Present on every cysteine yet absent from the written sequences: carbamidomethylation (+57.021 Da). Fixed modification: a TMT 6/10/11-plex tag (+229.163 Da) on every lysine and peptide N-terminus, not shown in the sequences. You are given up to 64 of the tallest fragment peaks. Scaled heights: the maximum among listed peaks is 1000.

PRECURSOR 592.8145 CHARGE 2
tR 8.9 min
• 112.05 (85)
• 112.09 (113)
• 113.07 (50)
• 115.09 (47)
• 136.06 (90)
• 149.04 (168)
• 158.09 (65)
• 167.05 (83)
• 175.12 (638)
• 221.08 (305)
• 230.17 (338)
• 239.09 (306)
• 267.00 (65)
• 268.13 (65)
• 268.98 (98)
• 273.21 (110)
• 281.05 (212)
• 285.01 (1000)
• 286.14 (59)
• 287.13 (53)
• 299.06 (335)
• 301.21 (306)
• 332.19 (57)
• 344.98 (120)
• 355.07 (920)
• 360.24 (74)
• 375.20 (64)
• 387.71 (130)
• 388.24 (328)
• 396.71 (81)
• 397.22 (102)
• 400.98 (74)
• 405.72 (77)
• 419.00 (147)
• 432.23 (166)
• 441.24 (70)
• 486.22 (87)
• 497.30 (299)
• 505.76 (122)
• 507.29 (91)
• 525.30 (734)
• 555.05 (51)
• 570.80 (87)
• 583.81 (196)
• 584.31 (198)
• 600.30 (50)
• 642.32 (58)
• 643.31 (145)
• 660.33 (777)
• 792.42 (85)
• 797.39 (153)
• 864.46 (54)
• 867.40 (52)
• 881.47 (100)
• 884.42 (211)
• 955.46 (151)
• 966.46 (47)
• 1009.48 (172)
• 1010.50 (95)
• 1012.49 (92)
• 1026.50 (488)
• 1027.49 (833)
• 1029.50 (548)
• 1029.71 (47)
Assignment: ASHPSTAER
Match confidence: 99%
Mods: only the fixed ones
Molecular formula: C46[13C]4H82N15[15N]O17
Cleavages seen: 6 of 8
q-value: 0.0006
Order not shown by the fragments: P4-T6
Labelled peaks: 660.33 is y6, 525.30 is b3, 175.12 is y1, 230.17 is whole tag, 388.24 is b2, 301.21 is b1, 497.30 is a3, 884.42 is y8, 584.31 is prec-NH3++, 583.81 is prec-H2O++, 432.23 is b7-H2O++, 797.39 is y7, 643.31 is y6-NH3, 505.76 is b8++, 112.09 is immonium R-NH3, 273.21 is a1, 881.47 is b7, 507.29 is b3-H2O, 486.22 is int PSTAE, 792.42 is b6-H2O, 396.71 is b6-H2O++, 405.72 is b6++, 360.24 is a2, 441.24 is b7++, 268.13 is int PST-H2O, 158.09 is y1-NH3, 375.20 is y3, 286.14 is int PST, 642.32 is y6-H2O, 287.13 is y2-NH3, 867.40 is y8-NH3

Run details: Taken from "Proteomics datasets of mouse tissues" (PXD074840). The sample was taken from Mus musculus. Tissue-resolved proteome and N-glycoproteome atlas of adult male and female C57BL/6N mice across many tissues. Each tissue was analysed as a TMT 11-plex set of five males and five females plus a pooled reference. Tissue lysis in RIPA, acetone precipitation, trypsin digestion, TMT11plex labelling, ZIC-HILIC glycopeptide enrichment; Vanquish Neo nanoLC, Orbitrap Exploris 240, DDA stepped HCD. The sample: strain: C57BL/6N; sex: male and female mixed in TMT set. Proteins were cut into peptides with trypsin. Tandem mass spectra were obtained on Orbitrap Exploris 240 by means of HCD fragmentation.